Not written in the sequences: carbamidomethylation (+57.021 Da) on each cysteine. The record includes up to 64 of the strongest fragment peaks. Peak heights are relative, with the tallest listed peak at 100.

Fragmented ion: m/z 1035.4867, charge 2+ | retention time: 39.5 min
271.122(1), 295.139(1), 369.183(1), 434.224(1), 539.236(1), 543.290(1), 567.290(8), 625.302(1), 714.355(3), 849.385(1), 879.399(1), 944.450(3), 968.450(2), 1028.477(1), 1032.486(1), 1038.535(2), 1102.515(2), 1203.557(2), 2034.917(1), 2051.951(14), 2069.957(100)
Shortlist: {"LGGSYFNQTASTEFPTVGGH": "90%"}
Mods: none
Formula: C92H132N24O31
Calculated monoisotopic mass: 2068.9490 Da
Cleavages seen: 7 of 19
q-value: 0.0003
Protein: Outer membrane protein beta-barrel domain-containing protein (BKM63_07515, A0A1J7CAI1)
Residues: 32-51
Neutral mass: 2068.959 Da
Order not shown by the fragments: L1-F6, N7-Q8, A10-S11, T12-E13, P15-T16, V17-H20
Fragment matches:
271.122(1) [unassigned], 295.139(1) [unassigned], 369.183(1) [y4], 434.224(1) [unassigned], 539.236(1) [unassigned], 543.290(1) [unassigned], 567.290(8) [y6], 625.302(1) [b6], 714.355(3) [y7], 849.385(1) [b8-18], 879.399(1) [unassigned], 944.450(3) [y9], 968.450(2) [b9], 1028.477(1) [unassigned], 1032.486(1) [unassigned], 1038.535(2) [unassigned], 1102.515(2) [y11], 1203.557(2) [y12], 2034.917(1) [unassigned], 2051.951(14) [unassigned], 2069.957(100) [precursor]

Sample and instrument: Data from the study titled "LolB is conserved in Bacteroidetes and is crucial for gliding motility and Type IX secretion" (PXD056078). The material is from Flavobacterium johnsoniae. The peptides result from digestion with trypsin. Which instrument? timsTOF Pro.